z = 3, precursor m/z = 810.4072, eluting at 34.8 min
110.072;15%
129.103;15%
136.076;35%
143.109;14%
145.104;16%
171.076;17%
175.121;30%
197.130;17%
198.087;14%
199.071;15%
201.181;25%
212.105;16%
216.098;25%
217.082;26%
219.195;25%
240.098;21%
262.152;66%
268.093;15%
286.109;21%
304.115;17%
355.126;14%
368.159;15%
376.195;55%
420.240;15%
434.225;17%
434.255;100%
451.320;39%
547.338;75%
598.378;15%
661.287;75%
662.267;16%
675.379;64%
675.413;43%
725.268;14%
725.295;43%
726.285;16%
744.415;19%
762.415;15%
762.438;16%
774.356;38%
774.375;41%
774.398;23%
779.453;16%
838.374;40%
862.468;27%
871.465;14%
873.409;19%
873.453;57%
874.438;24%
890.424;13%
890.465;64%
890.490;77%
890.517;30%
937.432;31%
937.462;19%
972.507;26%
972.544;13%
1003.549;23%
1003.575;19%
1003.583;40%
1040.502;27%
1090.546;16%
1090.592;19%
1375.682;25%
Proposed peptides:
  [+304.2054]-ELQSQISDTSVVLSM[+15.9949]DNSR [secure, 99%]
Modified residues: an iTRAQ 8-plex tag on the N-terminus and oxidation on M15; Elemental formula: C92[13C]7H169N28[15N]O39S; Calculated monoisotopic mass: 2428.2058 Da; Precursor mass error: -2.5 ppm; Matched intensity: 45%; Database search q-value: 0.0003; Stretches of unproven order: Q3-S4, D8-V11, S14-D16
Marked peaks: y1 = 175.121, y2 = 262.152, internal SDT = 304.115, y3 = 376.195, b1 = 434.255, b2 = 547.338, y6-CH4SO = 661.287, y6 = 725.295, b4-H2O = 744.415, b4 = 762.438, y7-CH4SO = 774.375, y7 = 838.374, b5-NH3 = 873.453, b5 = 890.490, y8 = 937.432, y9-CH4SO = 972.507, b6 = 1003.575, b7 = 1090.592, b10-H2O = 1375.682

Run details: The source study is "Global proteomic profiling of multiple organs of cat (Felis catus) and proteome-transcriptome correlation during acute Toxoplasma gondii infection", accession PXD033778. This one is from Felis catus. Experimental condition: time: 7 days post-infection. Cleaved with trypsin. The mass spectrometer used for acquisition was TripleTOF 5600.